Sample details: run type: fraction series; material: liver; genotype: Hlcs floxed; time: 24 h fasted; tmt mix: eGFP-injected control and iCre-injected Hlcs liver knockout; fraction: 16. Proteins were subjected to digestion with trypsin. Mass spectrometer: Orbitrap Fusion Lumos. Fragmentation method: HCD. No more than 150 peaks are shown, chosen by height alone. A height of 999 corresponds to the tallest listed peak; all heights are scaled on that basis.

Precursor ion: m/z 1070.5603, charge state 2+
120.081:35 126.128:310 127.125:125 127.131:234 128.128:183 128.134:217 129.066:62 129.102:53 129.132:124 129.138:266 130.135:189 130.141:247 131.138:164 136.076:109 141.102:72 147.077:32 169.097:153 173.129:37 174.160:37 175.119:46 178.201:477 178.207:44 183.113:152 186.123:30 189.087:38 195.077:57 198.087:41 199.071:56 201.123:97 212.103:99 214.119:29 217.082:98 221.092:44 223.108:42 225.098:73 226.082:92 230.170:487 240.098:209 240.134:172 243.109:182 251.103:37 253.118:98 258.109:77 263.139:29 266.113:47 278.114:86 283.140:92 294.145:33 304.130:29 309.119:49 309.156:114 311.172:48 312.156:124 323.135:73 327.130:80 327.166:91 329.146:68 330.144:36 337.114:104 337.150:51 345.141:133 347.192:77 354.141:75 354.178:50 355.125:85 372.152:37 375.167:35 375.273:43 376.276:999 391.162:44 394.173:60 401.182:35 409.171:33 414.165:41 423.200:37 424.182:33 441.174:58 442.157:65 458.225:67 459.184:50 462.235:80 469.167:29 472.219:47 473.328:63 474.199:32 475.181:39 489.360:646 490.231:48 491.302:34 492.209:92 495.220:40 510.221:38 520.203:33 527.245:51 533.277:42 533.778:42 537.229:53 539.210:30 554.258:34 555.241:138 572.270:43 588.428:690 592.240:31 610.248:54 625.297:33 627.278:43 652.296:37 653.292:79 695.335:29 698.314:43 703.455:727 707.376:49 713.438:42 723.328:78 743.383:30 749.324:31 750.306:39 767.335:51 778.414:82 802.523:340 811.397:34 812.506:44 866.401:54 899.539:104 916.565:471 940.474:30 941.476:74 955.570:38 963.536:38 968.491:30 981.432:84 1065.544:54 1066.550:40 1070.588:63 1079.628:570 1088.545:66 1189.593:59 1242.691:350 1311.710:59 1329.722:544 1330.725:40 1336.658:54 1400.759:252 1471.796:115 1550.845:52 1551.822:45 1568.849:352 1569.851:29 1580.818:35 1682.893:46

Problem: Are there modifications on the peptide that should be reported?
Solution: Yes; a TMT 6/10/11-plex tag on K17.

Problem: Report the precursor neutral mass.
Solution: It is 2139.106 Da, since (m/z − 1.00728) × 2 gives that value.

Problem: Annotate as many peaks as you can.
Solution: 376.276 (y1) | 489.360 (y2) | 588.428 (y3) | 703.455 (y4) | 802.523 (y5) | 916.565 (y6) | 1079.628 (y7) | 1242.691 (y8) | 1329.722 (y9) | 1400.759 (y10) | 1471.796 (y11) | 1568.849 (y12) | 1682.893 (y13) | 201.123 (b2) | 458.225 (b4) | 572.270 (b5) | 811.397 (b8) | 899.539 (y6-NH3) | 1311.710 (y9-H2O) | 1550.845 (y12-H2O) | 1551.822 (y12-NH3) | 183.113 (b2-H2O) | 312.156 (b3-H2O) | 554.258 (b5-H2O) | 555.241 (b5-NH3) | 652.296 (b6-NH3) | 723.328 (b7-NH3) | 173.129 (a2) | 141.102 (internal PA-CO) | 169.097 (internal PA) | 186.123 (internal NV-CO) | 189.087 (internal SE-CO) | 199.071 (internal SE-H2O) | 212.103 (internal NP) | 214.119 (internal NV) | 217.082 (internal SE) | 223.108 (internal SY-CO) | 240.098 (internal EQ-H2O) | 240.134 (internal PAA) | 243.109 (internal QN) | 251.103 (internal SY) | 258.109 (internal EQ) | 278.114 (internal YN) | 283.140 (internal NPA) | 327.130 (internal SEQ-H2O) | 327.166 (internal PAAS) | 329.146 (internal NVD) | 345.141 (internal SEQ) | 354.141 (internal EQN-H2O) | 354.178 (internal NPAA) | 372.152 (internal EQN) | 414.165 (internal SYY) | 441.174 (internal YYN) | 459.184 (internal SEQN) | 490.231 (internal PAASY) | 492.209 (internal YNVD) | 653.292 (internal PAASYY) | 136.076 (imm(Y)) | 230.170 (cleaved tag) | 126.128 (reporter ion) | 127.125 (reporter ion) | 127.131 (reporter ion) | 128.128 (reporter ion) | 128.134 (reporter ion) | 129.132 (reporter ion) | 129.138 (reporter ion) | 130.135 (reporter ion) | 130.141 (reporter ion) | 131.138 (reporter ion) | 1330.725 (y9 13C) | 1569.851 (y12 13C)

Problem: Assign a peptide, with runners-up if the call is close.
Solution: LSEQNPAASYYNVDVLK[TMT6plex]
How sure: near certain

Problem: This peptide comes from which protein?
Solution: F-BAR domain only protein 2 (Fcho2, Q3UQN2), residues 641 to 657.